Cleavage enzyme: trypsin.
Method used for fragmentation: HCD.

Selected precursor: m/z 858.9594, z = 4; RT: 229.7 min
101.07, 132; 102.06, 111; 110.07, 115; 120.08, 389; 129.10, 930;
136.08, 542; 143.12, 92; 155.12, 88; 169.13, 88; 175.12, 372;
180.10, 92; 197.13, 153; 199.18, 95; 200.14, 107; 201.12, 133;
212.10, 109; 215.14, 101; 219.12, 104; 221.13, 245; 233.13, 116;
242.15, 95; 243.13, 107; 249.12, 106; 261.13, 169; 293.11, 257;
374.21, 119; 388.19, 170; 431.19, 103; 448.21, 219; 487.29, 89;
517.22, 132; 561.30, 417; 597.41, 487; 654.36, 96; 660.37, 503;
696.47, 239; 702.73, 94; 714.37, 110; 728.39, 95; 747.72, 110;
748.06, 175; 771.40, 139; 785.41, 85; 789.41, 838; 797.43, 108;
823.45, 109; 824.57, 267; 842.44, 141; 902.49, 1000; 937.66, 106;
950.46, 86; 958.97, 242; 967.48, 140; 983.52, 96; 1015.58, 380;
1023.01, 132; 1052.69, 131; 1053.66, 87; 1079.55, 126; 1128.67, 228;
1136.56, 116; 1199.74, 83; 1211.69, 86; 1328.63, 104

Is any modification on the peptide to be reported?
Yes. Modification entry: oxidation on M20.

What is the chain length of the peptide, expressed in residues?
A total of 30 residues.

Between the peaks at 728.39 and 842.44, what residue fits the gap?
Gap of 114.05 observed, consistent with residue mass 114.04 for asparagine (N).

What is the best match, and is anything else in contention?
KAGTQIENIEEDFRDGLKLM[Oxidation]LLLEVISGER
Estimated probability: 99%

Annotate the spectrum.
immonium Q at 101.07, immonium E at 102.06, b3-H2O++ at 120.08, y1 at 175.12, b2 at 200.14, int(IS) at 201.12, int(IE-CO) at 215.14, int(LM[Oxidation]-CO) at 233.13, int(QI) at 242.15, int(IE) at 243.13, int(LM[Oxidation]) at 261.13, int(LM[Oxidation]L) at 374.21, y4-NH3 at 431.19, y4 at 448.21, int(LM[Oxidation]LL) at 487.29, y5 at 561.30, y6 at 660.37, b7 at 728.39, y7-H2O at 771.40, y7 at 789.41, b8 at 842.44, y8 at 902.49, b17-NH3++ at 950.46, b17++ at 958.97, y9 at 1015.58, b18++ at 1023.01, b19++ at 1079.55, y10 at 1128.67, y11-CH4SO at 1211.69, b12 at 1328.63

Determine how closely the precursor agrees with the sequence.
Error in ppm: +3.3 (calculated m/z 858.9565).

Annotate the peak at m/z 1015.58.
m/z 1015.58, ion y9, the last 9 residues (LLEVISGER), charge 1+.

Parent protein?
Alpha-actinin-1 (ACTN1, P12814), residues 47 to 76.